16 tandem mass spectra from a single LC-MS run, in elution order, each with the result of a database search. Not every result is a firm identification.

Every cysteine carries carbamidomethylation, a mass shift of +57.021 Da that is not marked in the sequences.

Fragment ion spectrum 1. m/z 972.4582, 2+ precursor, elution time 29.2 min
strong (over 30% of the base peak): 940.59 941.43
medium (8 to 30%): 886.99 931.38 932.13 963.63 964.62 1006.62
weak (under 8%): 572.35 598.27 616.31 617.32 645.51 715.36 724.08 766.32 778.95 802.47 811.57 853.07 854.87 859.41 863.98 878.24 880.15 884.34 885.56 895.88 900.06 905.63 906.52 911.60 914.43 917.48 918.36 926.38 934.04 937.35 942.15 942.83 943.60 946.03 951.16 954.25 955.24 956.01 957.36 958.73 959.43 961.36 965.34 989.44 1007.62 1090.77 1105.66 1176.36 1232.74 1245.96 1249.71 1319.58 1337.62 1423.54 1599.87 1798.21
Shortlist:
1) ATSSSSSSSGVGM[Oxidation]SVGQGR[Methyl]GK [35%]
Measured neutral mass: 1942.902 Da
Peak assignments: 616.31 -> y6 | 715.36 -> y7 | 802.47 -> y8 | 1006.62 -> y10 | 1249.71 -> y13 | 931.38 -> y9-18 | 1319.58 -> y14-17 | 963.63 -> prec-18^2+ | 1007.62 -> y10 isotope

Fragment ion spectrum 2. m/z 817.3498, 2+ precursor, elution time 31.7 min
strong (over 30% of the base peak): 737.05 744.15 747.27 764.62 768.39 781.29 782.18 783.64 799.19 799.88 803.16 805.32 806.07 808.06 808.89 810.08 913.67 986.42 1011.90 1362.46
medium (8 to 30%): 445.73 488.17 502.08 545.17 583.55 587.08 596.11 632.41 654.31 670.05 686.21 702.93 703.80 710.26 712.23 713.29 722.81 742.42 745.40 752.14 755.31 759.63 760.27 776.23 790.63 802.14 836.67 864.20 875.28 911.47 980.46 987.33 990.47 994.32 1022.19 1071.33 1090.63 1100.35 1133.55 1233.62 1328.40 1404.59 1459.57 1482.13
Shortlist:
1) GATE[Methyl]EEQQDSGSEPR [35%]
2) GATEE[Methyl]EQQDSGSEPR [35%]
3) GATEEE[Methyl]QQDSGSEPR [15%]
Same sequence; the site is what is uncertain.
Measured neutral mass: 1632.685 Da
Peak assignments for the leading candidate: 488.17 -> y4 | 545.17 -> y5 | 632.41 -> y6 | 747.27 -> y7 | 875.28 -> y8 | 1404.59 -> y12 | 702.93 -> y12^2+ | 502.08 -> b5 | 1233.62 -> b12 | 1362.46 -> b13 | 1459.57 -> b14 | 742.42 -> b7-17 | 1071.33 -> b10-18 | 808.06 -> prec-18^2+

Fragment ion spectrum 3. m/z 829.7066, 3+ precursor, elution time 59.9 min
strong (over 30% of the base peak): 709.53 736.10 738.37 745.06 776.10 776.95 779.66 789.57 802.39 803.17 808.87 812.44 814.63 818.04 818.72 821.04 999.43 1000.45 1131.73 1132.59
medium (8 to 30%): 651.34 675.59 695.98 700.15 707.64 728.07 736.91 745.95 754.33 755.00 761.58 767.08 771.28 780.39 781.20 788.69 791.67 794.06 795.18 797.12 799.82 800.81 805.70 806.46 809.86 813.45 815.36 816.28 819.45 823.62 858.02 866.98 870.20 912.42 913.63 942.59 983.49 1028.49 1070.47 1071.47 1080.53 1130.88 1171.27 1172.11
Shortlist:
1) YQTKYEEM[Oxidation]QVTAGQHCDNLR [40%]
Measured neutral mass: 2486.098 Da
Peak assignments: 999.43 -> y8 | 1070.47 -> y9 | 709.53 -> b11^2+ | 745.06 -> b12^2+ | 942.59 -> y7 or b7 | 1000.45 -> y8 isotope

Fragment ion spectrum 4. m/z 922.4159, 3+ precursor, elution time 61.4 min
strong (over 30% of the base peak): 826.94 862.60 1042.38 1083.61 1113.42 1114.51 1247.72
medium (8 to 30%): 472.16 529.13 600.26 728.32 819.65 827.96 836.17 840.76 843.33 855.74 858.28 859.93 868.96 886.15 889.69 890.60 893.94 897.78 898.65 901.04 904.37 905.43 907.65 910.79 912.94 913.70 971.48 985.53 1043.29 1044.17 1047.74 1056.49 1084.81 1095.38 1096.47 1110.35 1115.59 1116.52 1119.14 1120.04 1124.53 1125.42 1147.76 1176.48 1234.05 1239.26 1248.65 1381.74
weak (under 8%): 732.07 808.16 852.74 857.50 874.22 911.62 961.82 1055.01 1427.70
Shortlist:
1) DEAAAAAGGEGAAAPGEQAGGAGAEGAAGGE[Methyl]PR [35%]
Measured neutral mass: 2764.226 Da
Peak assignments: 472.16 -> y4 | 600.26 -> y6 | 728.32 -> y8 | 857.50 -> y9 | 985.53 -> y11 | 1056.49 -> y12 | 862.60 -> y20^2+ | 897.78 -> y21^2+ | 961.82 -> y23^2+ | 1055.01 -> y25^2+ | 843.33 -> b10 | 971.48 -> b12 | 1042.38 -> b13 | 1147.76 -> b29^2+ | 1176.48 -> b30^2+ | 1247.72 -> b31^2+ | 529.13 -> b6 or y5 | 826.94 -> y19^2+ or b20^2+ | 1083.61 -> y26^2+ or b27^2+ | 1095.38 -> b14-18 or y13-18 | 1113.42 -> y13 or b14 | 1119.14 -> y27^2+ or b28^2+ | 1043.29 -> b13 isotope

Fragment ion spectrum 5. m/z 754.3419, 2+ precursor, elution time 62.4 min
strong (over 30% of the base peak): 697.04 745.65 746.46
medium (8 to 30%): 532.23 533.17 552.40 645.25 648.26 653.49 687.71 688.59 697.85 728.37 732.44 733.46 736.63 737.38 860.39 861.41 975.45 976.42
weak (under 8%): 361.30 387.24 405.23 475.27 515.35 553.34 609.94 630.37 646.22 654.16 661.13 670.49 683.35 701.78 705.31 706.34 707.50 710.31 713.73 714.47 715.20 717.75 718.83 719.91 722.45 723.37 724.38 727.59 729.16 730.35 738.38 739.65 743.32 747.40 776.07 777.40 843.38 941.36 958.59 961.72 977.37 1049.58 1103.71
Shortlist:
1) N[Deamidated]SSDKDQSLGNWR [99%]
Monoisotopic mass: 1506.6699 Da; Measured neutral mass: 1506.669 Da; Stretches of unproven order: S3-D4, W12-R13
Peak assignments: 361.30 -> y2 | 475.27 -> y3 | 532.23 -> y4 | 645.25 -> y5 | 732.44 -> y6 | 860.39 -> y7 | 975.45 -> y8 | 552.40 -> y9^2+ | 653.49 -> y11^2+ | 697.04 -> y12^2+ | 405.23 -> b4 | 533.17 -> b5 | 648.26 -> b6 | 976.42 -> b9 | 843.38 -> y7-17 | 745.65 -> prec-18^2+ | 646.22 -> y5 isotope | 861.41 -> y7 isotope | 977.37 -> b9 isotope

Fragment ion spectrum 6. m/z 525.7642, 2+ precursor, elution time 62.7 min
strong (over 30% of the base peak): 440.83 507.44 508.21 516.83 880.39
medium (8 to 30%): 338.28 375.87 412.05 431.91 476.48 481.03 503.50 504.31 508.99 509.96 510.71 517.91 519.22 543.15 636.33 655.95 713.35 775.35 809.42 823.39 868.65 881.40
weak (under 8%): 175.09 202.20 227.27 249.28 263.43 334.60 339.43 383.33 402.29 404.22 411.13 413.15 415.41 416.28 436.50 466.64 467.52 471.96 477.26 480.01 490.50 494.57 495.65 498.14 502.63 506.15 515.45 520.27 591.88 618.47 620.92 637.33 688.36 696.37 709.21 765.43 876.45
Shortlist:
1) GIN[Deamidated]EQGLYR [99%]
Monoisotopic mass: 1049.5142 Da; Measured neutral mass: 1049.514 Da; Stretches of unproven order: G1-I2, G6-L7
Peak assignments: 175.09 -> y1 | 338.28 -> y2 | 508.21 -> y4 | 636.33 -> y5 | 765.43 -> y6 | 880.39 -> y7 | 440.83 -> y7^2+ | 543.15 -> b5 | 713.35 -> b7 | 876.45 -> b8 | 696.37 -> b7-17 | 516.83 -> prec-18^2+ | 637.33 -> y5 isotope | 881.40 -> y7 isotope

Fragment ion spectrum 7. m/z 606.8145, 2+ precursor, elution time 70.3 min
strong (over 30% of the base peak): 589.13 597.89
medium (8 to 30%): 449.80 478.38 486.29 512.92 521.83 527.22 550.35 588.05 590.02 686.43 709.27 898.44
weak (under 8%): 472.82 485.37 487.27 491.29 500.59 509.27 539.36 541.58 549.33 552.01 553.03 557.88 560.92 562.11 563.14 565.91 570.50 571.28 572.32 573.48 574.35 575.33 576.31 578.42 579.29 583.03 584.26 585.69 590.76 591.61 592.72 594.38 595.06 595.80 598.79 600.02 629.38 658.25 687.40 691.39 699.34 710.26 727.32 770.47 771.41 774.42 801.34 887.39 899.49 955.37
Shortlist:
1) LGSGPDGE[Methyl]PTIR [90%]
Monoisotopic mass: 1211.6146 Da; Measured neutral mass: 1211.614 Da; Stretches of unproven order: P9-R12
Peak assignments: 486.29 -> y4 | 629.38 -> y5 | 686.43 -> y6 | 801.34 -> y7 | 898.44 -> y8 | 449.80 -> y8^2+ | 478.38 -> y9^2+ | 521.83 -> y10^2+ | 550.35 -> y11^2+ | 527.22 -> b6 | 584.26 -> b7 | 727.32 -> b8 | 512.92 -> y10-18^2+ | 509.27 -> b6-18 | 709.27 -> b8-18 | 597.89 -> prec-18^2+ | 487.27 -> y4 isotope | 687.40 -> y6 isotope | 710.26 -> b8-18 isotope | 899.49 -> y8 isotope

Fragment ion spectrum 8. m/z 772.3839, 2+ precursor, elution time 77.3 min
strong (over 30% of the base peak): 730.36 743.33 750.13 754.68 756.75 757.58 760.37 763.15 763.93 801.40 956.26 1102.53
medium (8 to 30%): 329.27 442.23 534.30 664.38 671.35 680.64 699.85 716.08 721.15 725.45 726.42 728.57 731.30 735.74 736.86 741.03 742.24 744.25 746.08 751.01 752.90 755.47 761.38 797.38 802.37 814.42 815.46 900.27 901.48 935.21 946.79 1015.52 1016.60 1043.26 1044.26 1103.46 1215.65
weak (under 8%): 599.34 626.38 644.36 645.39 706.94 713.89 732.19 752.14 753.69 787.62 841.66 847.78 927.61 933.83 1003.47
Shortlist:
1) NAE[Methyl]ISDVAPVEETR [85%]
Monoisotopic mass: 1542.7526 Da; Measured neutral mass: 1542.753 Da; Stretches of unproven order: N1-E3, P9-V10, E11-R14
Peak assignments: 534.30 -> y4 | 730.36 -> y6 | 801.40 -> y7 | 1015.52 -> y9 | 1102.53 -> y10 | 1215.65 -> y11 | 329.27 -> b3 | 442.23 -> b4 | 644.36 -> b6 | 743.33 -> b7 | 814.42 -> b8 | 599.34 -> y11-18^2+ | 626.38 -> b6-18 | 726.42 -> b7-17 | 797.38 -> b8-17 | 763.15 -> prec-18^2+ | 731.30 -> y6 isotope | 744.25 -> b7 isotope | 802.37 -> y7 isotope | 815.46 -> b8 isotope | 1016.60 -> y9 isotope | 1103.46 -> y10 isotope

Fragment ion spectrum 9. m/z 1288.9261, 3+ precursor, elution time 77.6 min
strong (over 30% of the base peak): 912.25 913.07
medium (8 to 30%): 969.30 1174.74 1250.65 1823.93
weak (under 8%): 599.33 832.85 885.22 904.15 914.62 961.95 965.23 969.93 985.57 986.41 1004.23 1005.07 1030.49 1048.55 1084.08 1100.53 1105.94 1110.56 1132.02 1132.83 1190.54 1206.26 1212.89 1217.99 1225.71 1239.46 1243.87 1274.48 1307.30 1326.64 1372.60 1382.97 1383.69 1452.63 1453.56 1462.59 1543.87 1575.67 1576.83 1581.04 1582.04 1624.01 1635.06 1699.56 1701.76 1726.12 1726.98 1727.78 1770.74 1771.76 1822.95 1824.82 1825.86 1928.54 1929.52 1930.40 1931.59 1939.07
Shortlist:
1) DLDENEVERPEEENASANPPSGIEEEAAEN[Deamidated]GVAKPK [90%]
Monoisotopic mass: 3863.7457 Da; Measured neutral mass: 3863.756 Da; Stretches of unproven order: L2-D3, E4-R9, P10-E11, E12-N14, S16-N18, P19-G22, A28-K36
Peak assignments: 914.62 -> y9 | 985.57 -> y10 | 1243.87 -> y12 | 1372.60 -> y13 | 1823.93 -> y18 | 912.25 -> y18^2+ | 1048.55 -> y21^2+ | 1084.08 -> y22^2+ | 1174.74 -> y33^3+ | 1250.65 -> y35^3+ | 1100.53 -> b9 | 1326.64 -> b11 | 1190.54 -> b22^2+ | 1225.71 -> y12-18 | 1824.82 -> y18 isotope

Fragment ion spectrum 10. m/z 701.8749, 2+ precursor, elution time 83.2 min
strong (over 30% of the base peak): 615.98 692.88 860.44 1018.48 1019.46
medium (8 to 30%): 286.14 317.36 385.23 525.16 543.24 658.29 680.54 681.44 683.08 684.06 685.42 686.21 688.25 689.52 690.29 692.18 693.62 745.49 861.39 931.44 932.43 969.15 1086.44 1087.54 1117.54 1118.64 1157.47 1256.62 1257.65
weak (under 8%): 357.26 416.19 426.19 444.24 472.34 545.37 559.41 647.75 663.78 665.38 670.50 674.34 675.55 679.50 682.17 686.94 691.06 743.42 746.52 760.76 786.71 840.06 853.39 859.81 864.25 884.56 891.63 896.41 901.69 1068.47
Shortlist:
1) TALVSADGE[Methyl]EVAVK [70%]
2) TALVSADGEE[Methyl]VAVK [20%]
Same sequence; the site is what is uncertain.
Measured neutral mass: 1401.735 Da
Peak assignments for the leading candidate: 317.36 -> y3 | 416.19 -> y4 | 545.37 -> y5 | 688.25 -> y6 | 745.49 -> y7 | 860.44 -> y8 | 931.44 -> y9 | 1018.48 -> y10 | 1117.54 -> y11 | 559.41 -> y11^2+ | 615.98 -> y12^2+ | 286.14 -> b3 | 385.23 -> b4 | 472.34 -> b5 | 543.24 -> b6 | 658.29 -> b7 | 1086.44 -> b11 | 1157.47 -> b12 | 1256.62 -> b13 | 525.16 -> b6-18 | 1068.47 -> b11-18 | 357.26 -> a4 | 444.24 -> a5 | 692.88 -> prec-18^2+ | 746.52 -> y7 isotope | 861.39 -> y8 isotope | 932.43 -> y9 isotope | 1019.46 -> y10 isotope | 1087.54 -> b11 isotope | 1118.64 -> y11 isotope | 1257.65 -> b13 isotope

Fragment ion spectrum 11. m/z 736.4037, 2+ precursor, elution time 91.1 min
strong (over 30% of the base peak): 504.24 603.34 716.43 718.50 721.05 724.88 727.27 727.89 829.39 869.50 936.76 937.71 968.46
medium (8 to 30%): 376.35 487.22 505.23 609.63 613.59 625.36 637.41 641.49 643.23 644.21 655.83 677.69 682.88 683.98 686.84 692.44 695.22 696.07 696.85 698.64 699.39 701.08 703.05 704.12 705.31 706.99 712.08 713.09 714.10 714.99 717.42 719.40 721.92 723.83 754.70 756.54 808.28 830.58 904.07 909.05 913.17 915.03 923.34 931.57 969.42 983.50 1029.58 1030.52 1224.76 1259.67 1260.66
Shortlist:
1) VLDDGE[Methyl]LLVQQTK [80%]
Measured neutral mass: 1470.793 Da
Peak assignments: 376.35 -> y3 | 504.24 -> y4 | 603.34 -> y5 | 716.43 -> y6 | 829.39 -> y7 | 1029.58 -> y9 | 1259.67 -> y11 | 686.84 -> y12^2+ | 643.23 -> b6 | 869.50 -> b8 | 968.46 -> b9 | 1224.76 -> b11 | 487.22 -> y4-17 | 699.39 -> y6-17 | 625.36 -> b6-18 | 727.27 -> prec-18^2+ | 505.23 -> y4 isotope | 717.42 -> y6 isotope | 830.58 -> y7 isotope | 969.42 -> b9 isotope | 1030.52 -> y9 isotope | 1260.66 -> y11 isotope

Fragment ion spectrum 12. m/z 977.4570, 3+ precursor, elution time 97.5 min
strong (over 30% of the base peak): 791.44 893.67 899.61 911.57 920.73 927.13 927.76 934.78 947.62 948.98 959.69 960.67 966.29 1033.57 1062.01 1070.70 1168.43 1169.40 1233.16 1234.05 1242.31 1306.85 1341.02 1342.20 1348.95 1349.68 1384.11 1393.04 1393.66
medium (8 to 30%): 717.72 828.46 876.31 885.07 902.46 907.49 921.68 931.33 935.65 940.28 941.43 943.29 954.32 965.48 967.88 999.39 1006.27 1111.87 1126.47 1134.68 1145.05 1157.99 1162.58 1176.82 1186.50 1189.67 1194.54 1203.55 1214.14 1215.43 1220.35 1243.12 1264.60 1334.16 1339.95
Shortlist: none found
Measured neutral mass: 2929.349 Da

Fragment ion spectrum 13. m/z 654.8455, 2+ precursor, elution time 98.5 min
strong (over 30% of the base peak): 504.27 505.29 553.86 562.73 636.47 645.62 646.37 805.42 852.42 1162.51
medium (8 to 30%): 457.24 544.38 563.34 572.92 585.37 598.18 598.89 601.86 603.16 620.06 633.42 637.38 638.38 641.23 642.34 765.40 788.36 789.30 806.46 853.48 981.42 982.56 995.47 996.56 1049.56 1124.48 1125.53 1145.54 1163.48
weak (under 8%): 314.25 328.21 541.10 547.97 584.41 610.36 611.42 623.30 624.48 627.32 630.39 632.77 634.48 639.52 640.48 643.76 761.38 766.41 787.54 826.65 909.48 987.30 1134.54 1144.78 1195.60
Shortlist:
1) IAE[Methyl]ESNFPFIK [45%]
2) IAEE[Methyl]SNFPFIK [45%]
Same sequence; the site is what is uncertain.
Measured neutral mass: 1307.676 Da
Peak assignments for the leading candidate: 504.27 -> y4 | 765.40 -> y6 | 852.42 -> y7 | 981.42 -> y8 | 1124.48 -> y9 | 562.73 -> y9^2+ | 1195.60 -> y10 | 598.18 -> y10^2+ | 328.21 -> b3 | 457.24 -> b4 | 805.42 -> b7 | 1049.56 -> b9 | 1162.51 -> b10 | 553.86 -> y9-18^2+ | 641.23 -> b6-17 | 788.36 -> b7-17 | 1145.54 -> b10-17 | 1134.54 -> a10 | 645.62 -> prec-18^2+ | 505.29 -> y4 isotope | 766.41 -> y6 isotope | 789.30 -> b7-17 isotope | 806.46 -> b7 isotope | 853.48 -> y7 isotope | 982.56 -> y8 isotope | 1125.53 -> y9 isotope | 1163.48 -> b10 isotope

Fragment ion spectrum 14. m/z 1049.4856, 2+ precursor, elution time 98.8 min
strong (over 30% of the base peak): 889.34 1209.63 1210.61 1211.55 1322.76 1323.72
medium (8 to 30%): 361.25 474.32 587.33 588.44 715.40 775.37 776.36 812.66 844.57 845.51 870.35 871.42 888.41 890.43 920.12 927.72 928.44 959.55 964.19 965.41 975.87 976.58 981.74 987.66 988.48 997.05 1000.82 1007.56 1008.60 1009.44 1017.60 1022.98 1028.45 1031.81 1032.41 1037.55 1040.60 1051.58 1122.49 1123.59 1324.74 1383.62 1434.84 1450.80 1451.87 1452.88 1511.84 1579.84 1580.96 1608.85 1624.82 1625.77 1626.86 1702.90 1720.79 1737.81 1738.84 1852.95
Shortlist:
1) DQM[Oxidation]QQQ[Deamidated]LSDYEQLLDVK [40%]
2) DQM[Oxidation]QQ[Deamidated]QLSDYEQLLDVK [25%]
3) DQM[Oxidation]Q[Deamidated]QQLSDYEQLLDVK [5%]
Same sequence; the site is what is uncertain.
Measured neutral mass: 2096.957 Da
Peak assignments for the leading candidate: 361.25 -> y3 | 474.32 -> y4 | 587.33 -> y5 | 715.40 -> y6 | 844.57 -> y7 | 1007.56 -> y8 | 1122.49 -> y9 | 1209.63 -> y10 | 1322.76 -> y11 | 1451.87 -> y12 | 1579.84 -> y13 | 776.36 -> b6 | 889.34 -> b7 | 976.58 -> b8 | 1383.62 -> b11 | 1511.84 -> b12 | 1624.82 -> b13 | 1737.81 -> b14 | 1852.95 -> b15 | 1434.84 -> y12-17 | 871.42 -> b7-18 | 959.55 -> b8-17 | 1720.79 -> b14-17 | 1040.60 -> prec-18^2+ | 890.43 -> b7 isotope | 1123.59 -> y9 isotope | 1323.72 -> y11 isotope | 1452.88 -> y12 isotope | 1580.96 -> y13 isotope | 1625.77 -> b13 isotope | 1738.84 -> b14 isotope

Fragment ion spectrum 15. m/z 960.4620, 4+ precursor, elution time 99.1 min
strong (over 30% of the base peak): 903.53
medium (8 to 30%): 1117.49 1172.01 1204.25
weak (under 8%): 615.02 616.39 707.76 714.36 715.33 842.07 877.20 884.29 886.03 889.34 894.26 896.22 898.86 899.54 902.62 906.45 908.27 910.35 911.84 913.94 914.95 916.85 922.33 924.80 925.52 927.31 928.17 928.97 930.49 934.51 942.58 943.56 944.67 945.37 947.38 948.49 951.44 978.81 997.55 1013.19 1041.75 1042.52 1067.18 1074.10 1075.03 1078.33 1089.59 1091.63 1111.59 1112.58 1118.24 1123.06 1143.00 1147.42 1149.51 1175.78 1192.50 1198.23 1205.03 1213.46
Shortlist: no peptide assigned
Measured neutral mass: 3837.819 Da

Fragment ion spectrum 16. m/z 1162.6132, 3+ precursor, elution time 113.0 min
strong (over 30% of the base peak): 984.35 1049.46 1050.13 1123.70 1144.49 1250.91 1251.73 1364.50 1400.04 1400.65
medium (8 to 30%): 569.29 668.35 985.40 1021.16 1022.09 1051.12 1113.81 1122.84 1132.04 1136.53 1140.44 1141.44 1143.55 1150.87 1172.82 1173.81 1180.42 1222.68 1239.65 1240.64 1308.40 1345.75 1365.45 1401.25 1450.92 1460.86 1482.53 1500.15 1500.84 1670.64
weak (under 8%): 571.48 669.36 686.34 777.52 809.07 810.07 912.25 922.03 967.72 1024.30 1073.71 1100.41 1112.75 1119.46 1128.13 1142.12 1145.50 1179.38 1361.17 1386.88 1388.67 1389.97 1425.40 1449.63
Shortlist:
1) QNLMTVANLGVVFGPTLLRPQEETVAAIM[Oxidation]DIK with an M+1 precursor [50%]
Measured neutral mass: 3484.818 Da (M+1 peak)
Peak assignments: 777.52 -> y7 | 1460.86 -> y13 | 922.03 -> y16^2+ | 1021.16 -> y18^2+ | 1049.46 -> y19^2+ | 1122.84 -> y20^2+ | 1172.82 -> y21^2+ | 1250.91 -> y23^2+ | 1364.50 -> y25^2+ | 1400.04 -> y26^2+ | 1500.15 -> y28^2+ | 1240.64 -> b12 | 1482.53 -> b28^2+ | 1024.30 -> b10-18 | 1345.75 -> b25-18^2+ or y12-18

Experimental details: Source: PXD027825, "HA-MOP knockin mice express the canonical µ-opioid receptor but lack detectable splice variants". Organism of origin: Mus musculus. Sample details: material: brain HA immunoprecipitate, HA-MOP gel band; genotype: HA-MOP knock-in (HA-tagged Oprm1); treatment: morphine; dose: 30 mg/kg i.p; time: 30 min; extract: anti-HA immunoprecipitation, in-gel tryptic digest. The digestion used trypsin. Peptides were fragmented with CID and the spectra were recorded on LTQ Orbitrap Velos. Low-resolution MS/MS; allow 0.5 m/z on fragment masses.